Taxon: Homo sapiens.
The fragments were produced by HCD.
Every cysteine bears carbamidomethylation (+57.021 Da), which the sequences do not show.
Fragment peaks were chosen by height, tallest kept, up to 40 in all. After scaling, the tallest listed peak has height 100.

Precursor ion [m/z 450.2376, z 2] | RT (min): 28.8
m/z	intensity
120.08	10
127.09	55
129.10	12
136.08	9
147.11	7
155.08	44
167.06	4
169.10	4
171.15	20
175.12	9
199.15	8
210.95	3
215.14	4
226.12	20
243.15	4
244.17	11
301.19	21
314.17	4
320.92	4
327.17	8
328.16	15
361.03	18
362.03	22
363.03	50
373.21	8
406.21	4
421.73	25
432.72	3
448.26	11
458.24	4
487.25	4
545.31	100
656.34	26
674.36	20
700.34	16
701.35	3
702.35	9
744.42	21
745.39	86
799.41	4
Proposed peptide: GPAQ(+0.98)PFGPK
Reliability: 99%
PTMs: deamidation on Q4
Error: +6.4 ppm
Share of listed intensity explained: 60%
Neutral mass: 898.461 Da
Stretches of unproven order: none
Ion assignments:
  120.08 immonium F
  127.09 a2
  129.10 y1-H2O
  147.11 y1
  155.08 b2
  169.10 int. PA
  226.12 b3
  244.17 y2
  301.19 y3
  421.73 y8++
  448.26 y4
  545.31 y5
  674.36 y6
  745.39 y7